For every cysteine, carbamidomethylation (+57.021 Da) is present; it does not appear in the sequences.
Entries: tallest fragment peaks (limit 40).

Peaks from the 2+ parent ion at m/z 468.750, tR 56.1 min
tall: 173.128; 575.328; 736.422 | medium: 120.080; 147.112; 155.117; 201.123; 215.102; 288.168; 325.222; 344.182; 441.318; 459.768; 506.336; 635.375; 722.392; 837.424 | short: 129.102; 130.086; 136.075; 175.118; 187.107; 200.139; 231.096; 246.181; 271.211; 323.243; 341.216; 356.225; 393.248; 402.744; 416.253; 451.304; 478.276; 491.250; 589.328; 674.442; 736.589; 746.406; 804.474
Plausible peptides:
1. VDFPGFVR (very high)
Formula: C45H65N11O11
Calculated mass: 935.4865 Da
Bond coverage: 5 of 7
Stretches of unproven order: G5-V7
Fragment assignments: F immonium at 120.08, y1 at 175.12, a2 at 187.11, b2 at 215.10, y5 2+ at 288.17, y4 at 478.28, y5 at 575.33, y6 at 722.39, y7 at 837.42
Another precursor seems to contribute: SLTELFVK/2 at m/z 468.77, with y1 at 147.11, b2 at 201.12, y2 at 246.18, y3 at 393.25, y4 at 506.34, y5 at 635.38, y6 at 736.42

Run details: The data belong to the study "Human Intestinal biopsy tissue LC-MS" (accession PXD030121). Taxonomy: Homo sapiens. Proteomic analysis of colon biopsy tissue from ulcerative colitis patients, comparing responders and non-responders to infliximab, and severe versus mild disease without infliximab history. The aim is to identify candidate drug targets and predictors of non-response to infliximab. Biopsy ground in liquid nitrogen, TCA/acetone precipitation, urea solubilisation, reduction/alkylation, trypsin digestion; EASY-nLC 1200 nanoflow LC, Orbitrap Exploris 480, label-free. Recorded for this sample: material: colon biopsy tissue; clinical group: severe ulcerative colitis; treatment: none (no infliximab history). Protein digestion was performed with trypsin. Note that the data were acquired on Orbitrap Exploris 480 with HCD fragmentation.